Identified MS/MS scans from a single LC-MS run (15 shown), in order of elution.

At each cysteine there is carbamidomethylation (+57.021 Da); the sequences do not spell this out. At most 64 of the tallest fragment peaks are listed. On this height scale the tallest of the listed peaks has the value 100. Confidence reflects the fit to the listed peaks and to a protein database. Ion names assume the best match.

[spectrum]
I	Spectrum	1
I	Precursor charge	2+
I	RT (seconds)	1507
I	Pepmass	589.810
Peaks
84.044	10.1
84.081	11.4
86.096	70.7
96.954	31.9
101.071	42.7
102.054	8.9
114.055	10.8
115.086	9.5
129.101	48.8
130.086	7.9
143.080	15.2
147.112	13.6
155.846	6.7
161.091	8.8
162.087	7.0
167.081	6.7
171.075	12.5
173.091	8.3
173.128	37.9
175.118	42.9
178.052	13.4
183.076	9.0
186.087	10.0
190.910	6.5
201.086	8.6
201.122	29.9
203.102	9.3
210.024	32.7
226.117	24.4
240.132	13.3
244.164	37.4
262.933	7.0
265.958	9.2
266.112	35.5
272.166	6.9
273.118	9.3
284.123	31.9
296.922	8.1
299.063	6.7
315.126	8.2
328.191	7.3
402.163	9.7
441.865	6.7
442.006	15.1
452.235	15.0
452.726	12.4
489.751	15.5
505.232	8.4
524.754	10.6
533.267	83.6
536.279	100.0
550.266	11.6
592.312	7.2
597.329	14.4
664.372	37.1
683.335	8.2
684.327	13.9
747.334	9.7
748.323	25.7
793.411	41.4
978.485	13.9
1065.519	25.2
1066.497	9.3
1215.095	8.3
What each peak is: y1 +R 175.118, y4 +PTY 536.279, y5 +K 664.372, y6 +E 793.411, y8 +GQ 978.485, y8++ 489.751, y9 +S 1065.519, y9++ 533.267, b2 +IS 201.122, y7-H2O++ 452.235, y7-NH3++ 452.726, y9-NH3++ 524.754, b3-H2O 240.132, a2 173.128, int. GQ 186.087, int. SGQ 273.118, int. GQE 315.126, int. SGQE 402.163, E-H2O immonium 84.044, K-NH3 immonium 84.081, L/I immonium 86.096, Q immonium 101.071, E immonium 102.054
Sequences that fit: {"ISGQEKPTYR": "99%"}

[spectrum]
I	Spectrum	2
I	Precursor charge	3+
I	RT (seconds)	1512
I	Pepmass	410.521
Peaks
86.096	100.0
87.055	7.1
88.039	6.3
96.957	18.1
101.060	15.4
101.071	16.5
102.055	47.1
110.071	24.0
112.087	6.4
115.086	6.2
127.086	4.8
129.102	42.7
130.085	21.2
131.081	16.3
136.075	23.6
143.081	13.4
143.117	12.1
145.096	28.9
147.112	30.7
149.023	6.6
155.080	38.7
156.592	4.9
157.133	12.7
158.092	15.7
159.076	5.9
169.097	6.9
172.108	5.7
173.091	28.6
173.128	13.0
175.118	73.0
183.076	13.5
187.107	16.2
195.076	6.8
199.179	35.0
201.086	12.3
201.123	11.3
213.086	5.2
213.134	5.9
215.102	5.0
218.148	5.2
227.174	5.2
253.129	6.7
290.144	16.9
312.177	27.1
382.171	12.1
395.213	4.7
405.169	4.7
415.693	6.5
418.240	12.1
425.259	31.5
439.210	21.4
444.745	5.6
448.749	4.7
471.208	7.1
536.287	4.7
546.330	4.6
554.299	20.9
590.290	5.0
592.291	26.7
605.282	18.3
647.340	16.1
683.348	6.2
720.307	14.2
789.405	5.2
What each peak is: y1 +R 175.118, y2 +H 312.177, y2++ 156.592, y3 +L 425.259, y3++ 213.134, y4 +E 554.299, y5 +E 683.348, y6++ +M[Oxidation] 415.693, y1-NH3 158.092, y4-H2O 536.287, y7-H2O++ 471.208, b2-NH3 183.076, b3-H2O 253.129, b4-H2O 382.171, a1 101.071, a2 172.108, L/I immonium 86.096, E immonium 102.055, H immonium 110.071, R-NH3 immonium 112.087
Sequences that fit: {"QAAEM[Oxidation]EELHR": "99%"}

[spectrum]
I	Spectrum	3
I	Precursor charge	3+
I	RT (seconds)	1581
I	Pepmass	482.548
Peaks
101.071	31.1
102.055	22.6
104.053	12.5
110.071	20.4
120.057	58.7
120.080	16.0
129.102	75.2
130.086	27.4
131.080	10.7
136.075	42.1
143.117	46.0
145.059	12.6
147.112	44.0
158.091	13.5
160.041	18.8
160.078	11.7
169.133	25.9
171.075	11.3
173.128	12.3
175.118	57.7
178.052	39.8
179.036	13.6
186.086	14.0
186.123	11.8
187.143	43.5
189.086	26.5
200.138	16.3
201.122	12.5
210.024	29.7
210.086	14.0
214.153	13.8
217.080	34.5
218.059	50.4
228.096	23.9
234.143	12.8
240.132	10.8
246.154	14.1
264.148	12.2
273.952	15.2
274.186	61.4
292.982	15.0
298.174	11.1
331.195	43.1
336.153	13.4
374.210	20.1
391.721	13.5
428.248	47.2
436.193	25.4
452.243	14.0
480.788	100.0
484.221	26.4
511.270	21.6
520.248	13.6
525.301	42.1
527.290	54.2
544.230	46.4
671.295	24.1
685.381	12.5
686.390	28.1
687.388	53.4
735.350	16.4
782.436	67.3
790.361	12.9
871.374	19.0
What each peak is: y1 +R 175.118, y2 +A 246.154, y3 +Q 374.210, y4 +H 511.270, y5 +C 671.295, y5++ 336.153, y7 +AE 871.374, y7++ 436.193, y9++ +SE 544.230, b2 +GS 145.059, y1-NH3 158.091, b3-H2O 228.096, Q immonium 101.071, E immonium 102.055, H immonium 110.071
Sequences that fit: {"GSTISEAECHQAR": "99%"}

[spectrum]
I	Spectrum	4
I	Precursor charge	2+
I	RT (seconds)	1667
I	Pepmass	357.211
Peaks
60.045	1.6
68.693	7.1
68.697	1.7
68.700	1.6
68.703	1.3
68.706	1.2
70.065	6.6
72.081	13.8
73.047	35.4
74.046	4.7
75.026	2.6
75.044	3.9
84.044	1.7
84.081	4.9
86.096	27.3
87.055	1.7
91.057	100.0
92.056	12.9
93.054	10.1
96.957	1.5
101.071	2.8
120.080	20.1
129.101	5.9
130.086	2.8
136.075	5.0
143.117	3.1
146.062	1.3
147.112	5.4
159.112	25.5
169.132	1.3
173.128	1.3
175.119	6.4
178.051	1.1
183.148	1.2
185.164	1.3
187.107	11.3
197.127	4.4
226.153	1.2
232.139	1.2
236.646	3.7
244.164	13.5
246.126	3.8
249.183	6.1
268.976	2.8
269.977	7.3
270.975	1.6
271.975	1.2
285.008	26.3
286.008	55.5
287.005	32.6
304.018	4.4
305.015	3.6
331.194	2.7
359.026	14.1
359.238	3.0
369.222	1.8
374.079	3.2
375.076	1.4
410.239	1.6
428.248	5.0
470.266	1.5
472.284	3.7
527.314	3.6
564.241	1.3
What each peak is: y1 +K 147.112, y2 +P 244.164, y3 +S 331.194, y4 +P 428.248, y1-H2O 129.101, y1-NH3 130.086, y2-H2O 226.153, y4-H2O 410.239, b2-H2O 197.127, S immonium 60.045, P immonium 70.065, K-NH3 immonium 84.081, L/I immonium 86.096
Sequences that fit: {"TLAPSPK": "90%"}

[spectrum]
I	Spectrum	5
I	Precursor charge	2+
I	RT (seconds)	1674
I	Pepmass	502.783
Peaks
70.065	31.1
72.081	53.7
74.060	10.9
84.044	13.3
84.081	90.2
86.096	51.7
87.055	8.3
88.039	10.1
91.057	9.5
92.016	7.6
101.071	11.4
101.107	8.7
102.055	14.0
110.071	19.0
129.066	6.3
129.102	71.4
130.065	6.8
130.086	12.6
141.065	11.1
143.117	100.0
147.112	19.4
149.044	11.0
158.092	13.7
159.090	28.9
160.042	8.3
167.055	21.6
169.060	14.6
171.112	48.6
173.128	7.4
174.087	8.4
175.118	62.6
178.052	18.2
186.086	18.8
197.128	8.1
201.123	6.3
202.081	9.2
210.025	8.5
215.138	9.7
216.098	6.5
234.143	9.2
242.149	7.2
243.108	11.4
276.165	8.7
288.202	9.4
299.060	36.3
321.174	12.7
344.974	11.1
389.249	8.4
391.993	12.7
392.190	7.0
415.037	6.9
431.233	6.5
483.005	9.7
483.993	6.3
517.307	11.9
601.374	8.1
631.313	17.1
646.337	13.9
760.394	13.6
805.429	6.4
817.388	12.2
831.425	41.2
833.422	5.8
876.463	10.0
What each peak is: y1 +K 147.112, y2 +S 234.143, y3 +S 321.174, y7 805.429, y8 +A 876.463, y1-H2O 129.102, y1-NH3 130.086, a1 101.107, E-H2O immonium 84.044, K-NH3 immonium 84.081, L/I immonium 86.096, E immonium 102.055
Sequences that fit: {"KAELEISSK": "90%"}
Looks chimeric with: AVANEQLTR, 2+, precursor 501.27. Ions: b2 171.112, y1 175.118, b3 242.149, y2 276.165, y3 389.249, y4 517.307, y6 760.394, y7 831.425

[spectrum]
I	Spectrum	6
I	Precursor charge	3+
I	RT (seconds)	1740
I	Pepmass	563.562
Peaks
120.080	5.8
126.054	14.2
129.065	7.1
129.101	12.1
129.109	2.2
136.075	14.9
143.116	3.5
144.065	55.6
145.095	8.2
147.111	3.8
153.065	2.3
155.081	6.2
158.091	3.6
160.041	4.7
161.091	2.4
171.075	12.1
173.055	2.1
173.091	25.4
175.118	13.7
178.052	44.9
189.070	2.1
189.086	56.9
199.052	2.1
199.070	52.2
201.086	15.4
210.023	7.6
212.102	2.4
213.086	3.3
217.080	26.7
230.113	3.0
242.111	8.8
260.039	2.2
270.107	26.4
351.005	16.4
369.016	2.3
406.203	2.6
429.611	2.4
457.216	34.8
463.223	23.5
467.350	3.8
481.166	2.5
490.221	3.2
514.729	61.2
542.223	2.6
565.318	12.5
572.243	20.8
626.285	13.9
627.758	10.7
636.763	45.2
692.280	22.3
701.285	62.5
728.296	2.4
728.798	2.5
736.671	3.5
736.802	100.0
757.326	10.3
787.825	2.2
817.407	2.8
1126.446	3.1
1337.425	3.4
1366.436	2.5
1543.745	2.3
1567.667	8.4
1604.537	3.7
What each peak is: y1 +R 175.118, y4 +GSS 406.203, y5 +G 463.223, y6 +Y 626.285, y7 +M 757.326, y8++ +R 457.216, y9++ +D 514.729, y10++ +D 572.243, y11++ +E 636.763, y12++ +E 701.285, y13++ +A 736.802, b2 +DT 217.080, y1-NH3 158.091, y10-NH3 1126.446, y11-H2O++ 627.758, y12-H2O++ 692.280, y13-NH3++ 728.296, b2-H2O 199.070, b3-H2O 270.107, a2 189.086, int. TA-CO 145.095, int. TA-H2O 155.081, int. TA 173.091, int. AE 201.086, Y immonium 136.075, y13-NH3++ 13C 728.798
Sequences that fit: {"DTAEEDDRMYGGSSR": "99%"}

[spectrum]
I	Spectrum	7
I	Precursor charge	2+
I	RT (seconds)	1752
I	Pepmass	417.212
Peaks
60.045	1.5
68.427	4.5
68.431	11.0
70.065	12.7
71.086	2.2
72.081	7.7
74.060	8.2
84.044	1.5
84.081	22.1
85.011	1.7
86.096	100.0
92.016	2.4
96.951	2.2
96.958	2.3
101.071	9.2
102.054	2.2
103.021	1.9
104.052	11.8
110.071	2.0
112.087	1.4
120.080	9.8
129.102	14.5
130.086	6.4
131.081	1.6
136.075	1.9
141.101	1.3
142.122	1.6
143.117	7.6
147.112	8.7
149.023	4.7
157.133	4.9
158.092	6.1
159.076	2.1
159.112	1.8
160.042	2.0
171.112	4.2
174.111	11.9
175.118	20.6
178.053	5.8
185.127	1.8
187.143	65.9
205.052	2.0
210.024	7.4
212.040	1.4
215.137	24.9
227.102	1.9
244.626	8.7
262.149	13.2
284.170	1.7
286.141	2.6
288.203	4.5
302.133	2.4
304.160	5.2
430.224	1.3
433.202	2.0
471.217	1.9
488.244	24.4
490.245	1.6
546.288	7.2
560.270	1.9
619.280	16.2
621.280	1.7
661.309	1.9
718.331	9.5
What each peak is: y1 +R 175.118, y2 +S 262.149, y4 +PE 488.244, y4++ 244.626, y5 +M 619.280, b2 +TI 215.137, y1-NH3 158.092, y4-NH3 471.217, a1 74.060, a2 187.143, int. PE 227.102, S immonium 60.045, P immonium 70.065, E-H2O immonium 84.044, L/I immonium 86.096, E immonium 102.054, M immonium 104.052, R-NH3 immonium 112.087
Sequences that fit: {"TIMPESR": "90%"}
Looks chimeric with: IGDIEER, 2+, precursor 416.21. Ions: b2 171.112, y2 304.160, y3 433.202, y4 546.288, y5 661.309, y6 718.331

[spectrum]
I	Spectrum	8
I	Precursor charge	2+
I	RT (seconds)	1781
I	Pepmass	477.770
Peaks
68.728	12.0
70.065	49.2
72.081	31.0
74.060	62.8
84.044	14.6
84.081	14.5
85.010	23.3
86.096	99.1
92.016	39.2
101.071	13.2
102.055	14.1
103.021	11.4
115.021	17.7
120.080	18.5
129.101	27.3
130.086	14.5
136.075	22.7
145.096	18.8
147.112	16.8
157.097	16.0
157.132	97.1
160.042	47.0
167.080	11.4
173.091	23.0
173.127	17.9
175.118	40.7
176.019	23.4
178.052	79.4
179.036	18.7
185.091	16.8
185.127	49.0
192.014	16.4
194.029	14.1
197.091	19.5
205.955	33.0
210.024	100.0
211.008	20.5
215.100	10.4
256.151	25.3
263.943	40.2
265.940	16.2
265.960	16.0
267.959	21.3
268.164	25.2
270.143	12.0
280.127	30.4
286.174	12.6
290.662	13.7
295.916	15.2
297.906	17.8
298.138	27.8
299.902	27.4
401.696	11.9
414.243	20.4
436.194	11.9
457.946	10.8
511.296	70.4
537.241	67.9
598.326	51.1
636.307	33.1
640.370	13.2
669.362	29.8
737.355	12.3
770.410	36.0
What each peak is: y1 +R 175.118, y4 +PAA 414.243, y5 +P 511.296, y5++ 256.151, y6 +S 598.326, y7 +A 669.362, y8 +T 770.410, b2 +AL 185.127, b3 +T 286.174, y6-H2O++ 290.662, b3-H2O 268.164, a2 157.132, P immonium 70.065, T immonium 74.060, L/I immonium 86.096
Sequences that fit: {"ALTASPPAAR": "99%"}

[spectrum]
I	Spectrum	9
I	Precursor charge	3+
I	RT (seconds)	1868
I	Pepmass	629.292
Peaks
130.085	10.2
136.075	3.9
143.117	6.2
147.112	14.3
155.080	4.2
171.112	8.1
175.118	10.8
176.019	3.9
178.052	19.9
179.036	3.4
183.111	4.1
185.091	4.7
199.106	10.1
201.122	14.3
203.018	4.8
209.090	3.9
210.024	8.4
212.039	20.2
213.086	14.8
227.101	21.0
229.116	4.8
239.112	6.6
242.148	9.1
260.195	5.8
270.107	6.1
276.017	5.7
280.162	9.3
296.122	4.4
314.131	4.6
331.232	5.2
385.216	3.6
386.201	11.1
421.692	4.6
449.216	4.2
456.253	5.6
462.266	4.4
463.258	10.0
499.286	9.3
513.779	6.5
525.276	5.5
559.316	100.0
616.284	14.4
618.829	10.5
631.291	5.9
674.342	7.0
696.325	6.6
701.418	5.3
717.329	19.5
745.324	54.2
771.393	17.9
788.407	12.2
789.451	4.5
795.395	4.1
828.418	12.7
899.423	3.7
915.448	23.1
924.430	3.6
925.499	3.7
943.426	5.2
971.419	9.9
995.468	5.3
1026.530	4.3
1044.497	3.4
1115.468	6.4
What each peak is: y1 +R 175.118, y4 +STV 462.266, y5 +P 559.316, y5++ 280.162, y6 +D 674.342, y7 +P 771.393, y7++ 386.201, y8 +G 828.418, y9 +S 915.448, y10 +E 1044.497, b3 +LRD 385.216, b4 +A 456.253, b5 +C 616.284, b6 +E 745.324, b7++ +P 421.692, b8 +E 971.419, b10 +SG 1115.468, a6 717.329, a8 943.426, int. GP 155.080, int. TV-H2O 183.111, int. PS 185.091, int. EP-CO 199.106, int. TV 201.122, int. EP-H2O 209.090, int. PD 213.086, int. EP 227.101, int. GPD 270.107, int. PES-H2O 296.122, int. PES 314.131
Sequences that fit: {"LRDACEPESGPDPSTVR": "99%"}
Looks chimeric with: EVTHSAAVEALK, 2+, precursor 627.83. Ions: y1 147.112, b2 229.116, y2 260.195, y3 331.232, b7 696.325, y7 701.418, b8 795.395, b9 924.430, y9 925.499, b10 995.468

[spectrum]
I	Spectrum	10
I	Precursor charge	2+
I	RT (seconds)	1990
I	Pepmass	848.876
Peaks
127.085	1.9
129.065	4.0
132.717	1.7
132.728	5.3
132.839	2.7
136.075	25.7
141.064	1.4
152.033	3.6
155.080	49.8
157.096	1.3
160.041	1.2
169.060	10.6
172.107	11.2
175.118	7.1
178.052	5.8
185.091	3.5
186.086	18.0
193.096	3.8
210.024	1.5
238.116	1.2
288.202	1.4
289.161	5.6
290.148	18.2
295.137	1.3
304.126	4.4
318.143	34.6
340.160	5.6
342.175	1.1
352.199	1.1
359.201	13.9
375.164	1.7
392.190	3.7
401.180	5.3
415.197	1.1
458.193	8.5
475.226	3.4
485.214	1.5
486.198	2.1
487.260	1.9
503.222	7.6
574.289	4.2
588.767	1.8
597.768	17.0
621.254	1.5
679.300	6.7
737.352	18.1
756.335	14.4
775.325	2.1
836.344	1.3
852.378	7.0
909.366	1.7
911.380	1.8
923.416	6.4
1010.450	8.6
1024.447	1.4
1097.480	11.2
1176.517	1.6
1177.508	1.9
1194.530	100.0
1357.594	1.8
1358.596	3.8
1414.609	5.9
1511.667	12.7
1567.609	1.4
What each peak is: y1 +R 175.118, y3 +PS 359.201, y4 +Q 487.260, y5 +S 574.289, y6 +Y 737.352, y7 +D 852.378, y8 +A 923.416, y9 +S 1010.450, y10 +S 1097.480, y11 +P 1194.530, y11++ 597.768, y12 +Y 1357.594, y12++ 679.300, y13 +G 1414.609, y14 +P 1511.667, y14++ 756.335, b2 +GQ 186.086, b4 +PG 340.160, b5 +Y 503.222, y3-NH3 342.175, y11-H2O 1176.517, y11-NH3 1177.508, y11-H2O++ 588.767, b2-NH3 169.060, b5-H2O 485.214, b5-NH3 486.198, a5 475.226, int. PG-CO 127.085, int. PG 155.080, int. PS-CO 157.096, int. PS 185.091, int. PGY 318.143, int. PGYP 415.197, Y immonium 136.075
Sequences that fit: {"GQPGYPSSADYSQPSR": "99%"}

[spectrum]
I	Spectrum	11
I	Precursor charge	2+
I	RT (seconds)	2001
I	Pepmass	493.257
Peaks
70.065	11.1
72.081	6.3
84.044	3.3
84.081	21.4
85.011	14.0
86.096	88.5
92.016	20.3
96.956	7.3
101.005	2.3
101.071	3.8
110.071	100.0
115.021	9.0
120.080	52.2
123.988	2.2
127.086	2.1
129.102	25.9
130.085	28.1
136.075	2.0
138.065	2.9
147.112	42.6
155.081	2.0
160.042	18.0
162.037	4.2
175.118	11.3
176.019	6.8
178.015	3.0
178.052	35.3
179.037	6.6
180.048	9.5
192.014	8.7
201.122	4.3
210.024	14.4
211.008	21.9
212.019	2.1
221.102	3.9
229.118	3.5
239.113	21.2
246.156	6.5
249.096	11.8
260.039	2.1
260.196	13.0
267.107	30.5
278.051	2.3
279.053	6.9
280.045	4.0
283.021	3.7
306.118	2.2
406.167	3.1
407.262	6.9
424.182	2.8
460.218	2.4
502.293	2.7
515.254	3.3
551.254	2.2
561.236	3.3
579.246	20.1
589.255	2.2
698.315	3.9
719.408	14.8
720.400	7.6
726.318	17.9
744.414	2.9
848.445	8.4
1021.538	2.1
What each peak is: y1 +K 147.112, y2 +L 260.196, y3 +F 407.262, y7 719.408, y8 +E 848.445, b2 +HE 267.107, b6 579.246, b7 +F 726.318, y1-H2O 129.102, y1-NH3 130.085, b2-H2O 249.096, b3-H2O 306.118, b6-H2O 561.236, a2 239.113, a6 551.254, int. GP-CO 127.086, int. GP 155.081, P immonium 70.065, E-H2O immonium 84.044, K-NH3 immonium 84.081, L/I immonium 86.096, H immonium 110.071, F immonium 120.080
Sequences that fit: {"HEGPSAFLK": "99%"}

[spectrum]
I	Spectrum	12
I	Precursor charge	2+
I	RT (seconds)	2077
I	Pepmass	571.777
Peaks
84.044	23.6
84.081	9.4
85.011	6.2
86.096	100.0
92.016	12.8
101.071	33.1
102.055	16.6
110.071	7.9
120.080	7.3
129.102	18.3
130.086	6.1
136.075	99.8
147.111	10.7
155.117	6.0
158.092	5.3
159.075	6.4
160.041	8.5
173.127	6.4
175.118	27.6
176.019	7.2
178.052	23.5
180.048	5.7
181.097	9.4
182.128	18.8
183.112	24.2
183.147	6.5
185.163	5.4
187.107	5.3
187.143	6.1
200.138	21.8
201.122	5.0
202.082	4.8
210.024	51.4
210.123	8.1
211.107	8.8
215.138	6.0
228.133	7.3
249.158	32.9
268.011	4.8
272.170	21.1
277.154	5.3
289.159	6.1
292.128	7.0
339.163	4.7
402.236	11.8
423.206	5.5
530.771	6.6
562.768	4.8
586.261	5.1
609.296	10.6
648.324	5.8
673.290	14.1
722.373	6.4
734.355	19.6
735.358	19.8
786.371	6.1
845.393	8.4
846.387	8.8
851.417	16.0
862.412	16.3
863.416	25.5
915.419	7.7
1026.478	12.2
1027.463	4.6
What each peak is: y1 +R 175.118, y4 +TM[Oxidation]Y 586.261, y5 +S 673.290, y6 +L 786.371, y7 +E 915.419, b2 +QV 228.133, y1-NH3 158.092, y5-CH4SO 609.296, y7-CH4SO 851.417, b2-H2O 210.123, b2-NH3 211.107, b3-H2O 339.163, a1 101.071, a2 200.138, prec-H2O++ 562.768, E-H2O immonium 84.044, L/I immonium 86.096, E immonium 102.055, Y immonium 136.075
Sequences that fit: {"QVELSTM[Oxidation]YR": "99%"}

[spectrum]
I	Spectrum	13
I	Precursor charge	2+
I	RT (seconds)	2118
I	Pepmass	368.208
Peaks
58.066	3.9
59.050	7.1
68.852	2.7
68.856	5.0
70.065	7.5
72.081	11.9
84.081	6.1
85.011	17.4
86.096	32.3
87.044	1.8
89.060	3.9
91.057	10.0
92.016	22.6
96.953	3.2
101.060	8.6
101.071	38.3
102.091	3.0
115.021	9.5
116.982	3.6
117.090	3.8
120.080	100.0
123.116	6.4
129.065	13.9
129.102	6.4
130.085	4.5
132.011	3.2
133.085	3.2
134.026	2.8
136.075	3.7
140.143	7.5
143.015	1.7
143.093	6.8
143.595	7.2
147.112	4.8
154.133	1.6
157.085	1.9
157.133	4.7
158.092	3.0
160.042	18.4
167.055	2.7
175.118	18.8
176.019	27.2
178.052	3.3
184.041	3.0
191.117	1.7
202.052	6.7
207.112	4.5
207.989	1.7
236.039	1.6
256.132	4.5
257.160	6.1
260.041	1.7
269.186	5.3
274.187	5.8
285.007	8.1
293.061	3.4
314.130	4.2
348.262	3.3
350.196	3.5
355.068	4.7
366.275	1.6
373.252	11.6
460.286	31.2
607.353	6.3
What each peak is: y1 +R 175.118, y2 +V 274.187, y3 +V 373.252, y4 +S 460.286, y5 +F 607.353, b2 +GA 129.065, y1-NH3 158.092, y2-NH3 257.160, a2 101.071, V immonium 72.081, F immonium 120.080
Sequences that fit: {"GAFSVVR": "99%"}

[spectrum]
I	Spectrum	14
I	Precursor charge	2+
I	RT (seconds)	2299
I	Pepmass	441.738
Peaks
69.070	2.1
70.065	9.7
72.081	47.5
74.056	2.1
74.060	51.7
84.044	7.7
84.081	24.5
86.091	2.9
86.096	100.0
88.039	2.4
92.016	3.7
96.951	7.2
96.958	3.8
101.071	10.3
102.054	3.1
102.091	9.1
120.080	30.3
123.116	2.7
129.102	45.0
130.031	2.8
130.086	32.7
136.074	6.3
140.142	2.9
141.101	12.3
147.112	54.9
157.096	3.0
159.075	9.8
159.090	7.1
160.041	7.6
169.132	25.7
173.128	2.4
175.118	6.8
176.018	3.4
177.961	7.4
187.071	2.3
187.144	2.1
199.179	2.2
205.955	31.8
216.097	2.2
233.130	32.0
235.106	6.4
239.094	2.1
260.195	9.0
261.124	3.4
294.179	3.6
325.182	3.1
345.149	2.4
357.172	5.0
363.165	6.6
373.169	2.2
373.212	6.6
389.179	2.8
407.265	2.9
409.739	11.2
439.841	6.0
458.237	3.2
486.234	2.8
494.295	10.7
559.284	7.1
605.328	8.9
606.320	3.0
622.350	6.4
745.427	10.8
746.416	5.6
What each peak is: y1 +K 147.112, y2 +I 260.195, y3 +F 407.265, y4 +S 494.295, y5 +Q 622.350, b2 +M[Oxidation]L 261.124, b3 +Q 389.179, y1-H2O 129.102, y1-NH3 130.086, y5-NH3 605.328, b3-CH4SO 325.182, b5-CH4SO 559.284, a2 233.130, prec-CH4SO++ 409.739, int. QSF 363.165, Q-NH3 immonium 84.044, K-NH3 immonium 84.081, L/I immonium 86.096, Q immonium 101.071, F immonium 120.080
Sequences that fit: {"M[Oxidation]LQSFIK": "99%"}

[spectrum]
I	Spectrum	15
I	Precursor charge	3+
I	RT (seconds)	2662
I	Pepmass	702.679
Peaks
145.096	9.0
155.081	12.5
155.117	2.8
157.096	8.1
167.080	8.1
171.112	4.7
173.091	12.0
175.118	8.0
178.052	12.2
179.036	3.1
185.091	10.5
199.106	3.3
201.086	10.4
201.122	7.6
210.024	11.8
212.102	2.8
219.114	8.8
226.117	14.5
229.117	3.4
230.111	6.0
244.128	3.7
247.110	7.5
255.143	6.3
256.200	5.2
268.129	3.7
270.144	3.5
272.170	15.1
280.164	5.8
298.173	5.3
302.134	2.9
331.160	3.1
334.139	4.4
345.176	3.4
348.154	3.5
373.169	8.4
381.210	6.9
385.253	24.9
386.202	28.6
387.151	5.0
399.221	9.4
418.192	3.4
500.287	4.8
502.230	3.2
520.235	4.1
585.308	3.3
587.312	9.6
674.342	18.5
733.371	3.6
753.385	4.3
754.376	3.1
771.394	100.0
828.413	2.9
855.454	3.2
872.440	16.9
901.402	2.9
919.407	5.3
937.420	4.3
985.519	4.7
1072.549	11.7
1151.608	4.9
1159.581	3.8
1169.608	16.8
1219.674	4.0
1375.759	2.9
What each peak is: y1 +R 175.118, y2 +P 272.170, y3 +I 385.253, y5 +SD 587.312, y6 +S 674.342, y7 +P 771.394, y7++ 386.202, y8 +T 872.440, y9 +L 985.519, y10 +S 1072.549, y11 +P 1169.608, y11++ 585.308, b2 +AT 173.091, b3 +A 244.128, b4 +E 373.169, b5 +F 520.235, b9 937.420, y2-NH3 255.143, y7-H2O 753.385, b2-H2O 155.081, b3-H2O 226.117, b5-H2O 502.230, b9-H2O 919.407, a2 145.096, a4 345.176, int. PS-CO 157.096, int. PS-H2O 167.080, int. TP-CO 171.112, int. PS 185.091, int. TP 199.106, int. AE 201.086, int. SL 201.122, int. TQ-H2O 212.102, int. DI 229.117, int. TQ 230.111, int. PSL-H2O 280.164, int. PSL 298.173, int. TAE 302.134, int. TQT 331.160, int. AEF 348.154, int. PSSD 387.151, int. TPSL 399.221, int. STQT 418.192
Sequences that fit: {"ATAEFSTQTPSLTPSSDIPR": "99%"}

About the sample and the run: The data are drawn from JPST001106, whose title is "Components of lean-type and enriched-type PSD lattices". Synaptic plasma membrane treated with octylglucoside; chloroform/methanol precipitation; MPEX PTS-soluble and insoluble fractions; reduction, alkylation, trypsin digestion; C18 cleanup; Easy nLC1000 with Q Exactive Plus; Mascot search against rat SwissProt. Conditions of this sample: organism: Rattus norvegicus. The protease here was trypsin. Precursors were fragmented using HCD.